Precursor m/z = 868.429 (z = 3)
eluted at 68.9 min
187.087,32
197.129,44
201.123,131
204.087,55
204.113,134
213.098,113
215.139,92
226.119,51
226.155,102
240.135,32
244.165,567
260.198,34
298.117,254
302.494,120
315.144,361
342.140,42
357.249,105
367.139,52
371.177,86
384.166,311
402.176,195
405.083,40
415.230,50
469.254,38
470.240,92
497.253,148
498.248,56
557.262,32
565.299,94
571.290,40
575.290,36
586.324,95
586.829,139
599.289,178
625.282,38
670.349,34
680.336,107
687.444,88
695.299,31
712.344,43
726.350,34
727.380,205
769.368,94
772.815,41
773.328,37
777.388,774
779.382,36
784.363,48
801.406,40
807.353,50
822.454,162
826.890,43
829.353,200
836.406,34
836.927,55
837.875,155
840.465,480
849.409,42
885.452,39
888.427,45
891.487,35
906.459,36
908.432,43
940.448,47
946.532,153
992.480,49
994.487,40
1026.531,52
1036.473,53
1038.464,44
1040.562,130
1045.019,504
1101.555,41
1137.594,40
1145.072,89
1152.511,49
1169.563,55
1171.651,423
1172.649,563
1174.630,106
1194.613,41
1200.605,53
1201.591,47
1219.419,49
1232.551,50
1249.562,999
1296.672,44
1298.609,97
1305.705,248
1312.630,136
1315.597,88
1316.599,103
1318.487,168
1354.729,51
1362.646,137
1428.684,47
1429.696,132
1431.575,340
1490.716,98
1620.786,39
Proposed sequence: WQSIPLC[+57.0215]VEKIPC[+57.0215]SQPPQIEHG
Certainty: high
Close rivals: none found
PTMs: carbamidomethylation on C7 and carbamidomethylation on C13 | Molecular formula: C115H179N31O34S2 | Theoretical neutral mass: 2602.2672 Da | Intensity explained: 40% | Protein: Complement factor H (CFH, P08603) | Taxon: Homo sapiens | Measured neutral mass: 2602.265 Da | Specificity: one end was not made by the enzyme
Labelled peaks:
213.10	y2
298.12	b2-NH3
315.14	b2
342.14	y3
371.18	internal PLC[+57.0215]
384.17	b3-H2O
402.18	b3
470.24	internal PLC[+57.0215]V
497.25	b4-H2O
565.30	internal PPQIE
599.29	internal PLC[+57.0215]VE
625.28	y11^2+
680.34	y6
727.38	internal PLC[+57.0215]VEK
777.39	y7
888.43	y8-NH3
992.48	y9
1045.02	y18^2+
1101.56	y19^2+
1145.07	y20^2+
1152.51	y10
1249.56	y11
1354.73	b11
1362.65	y12

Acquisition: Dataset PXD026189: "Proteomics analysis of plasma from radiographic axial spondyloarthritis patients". Taxon: Homo sapiens. Conditions of this sample: material: depleted plasma; time: baseline; treatment: none (pre-treatment); clinical group: axial spondyloarthritis, non-responder. The protease here was trypsin. Acquired on Q Exactive HF.